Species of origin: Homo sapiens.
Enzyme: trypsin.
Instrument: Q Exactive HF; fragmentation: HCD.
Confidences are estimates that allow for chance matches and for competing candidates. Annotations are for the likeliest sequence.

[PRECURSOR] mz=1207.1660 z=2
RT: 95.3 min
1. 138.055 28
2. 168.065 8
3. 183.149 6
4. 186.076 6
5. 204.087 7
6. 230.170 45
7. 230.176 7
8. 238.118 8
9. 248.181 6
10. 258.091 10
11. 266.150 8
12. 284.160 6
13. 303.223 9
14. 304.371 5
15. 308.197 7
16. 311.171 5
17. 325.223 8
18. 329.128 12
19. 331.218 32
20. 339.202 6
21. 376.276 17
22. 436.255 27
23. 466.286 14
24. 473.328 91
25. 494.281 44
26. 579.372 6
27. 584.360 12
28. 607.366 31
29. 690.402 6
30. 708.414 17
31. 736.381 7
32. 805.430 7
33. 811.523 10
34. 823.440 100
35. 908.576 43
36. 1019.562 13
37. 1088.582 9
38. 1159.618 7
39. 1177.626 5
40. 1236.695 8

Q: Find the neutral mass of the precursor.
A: The m/z less the proton mass (1.00728), all multiplied by 2, is 2412.317 Da.

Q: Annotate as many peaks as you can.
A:
230.170	intact tag
258.091	int(PC(+57.02))
266.150	int(APP)
284.160	int(PVS)
303.223	a1
308.197	int(PPL)
329.128	int(APC(+57.02))
331.218	b1
339.202	int(PLQ)
376.276	y1
436.255	int(PPLQ)
466.286	a2
473.328	y2
494.281	b2
579.372	a3
584.360	y3-NH3
607.366	b3
690.402	b4-H2O
708.414	b4
805.430	b5-H2O
811.523	y5
823.440	b5
908.576	y6
1019.562	b7
1088.582	b8-H2O
1159.618	b9-H2O
1177.626	b9
1236.695	y9

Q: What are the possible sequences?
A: (+229.16)-TYITDPVSAPC(+57.02)APPLQPK(+229.16) [99%]

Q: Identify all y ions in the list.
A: y1, y2, y5, y6 and y9.

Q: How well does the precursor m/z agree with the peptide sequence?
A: The calculated m/z equals 1207.1637; accordingly, the error equals +1.9 ppm.

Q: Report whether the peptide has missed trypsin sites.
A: No missed cleavages.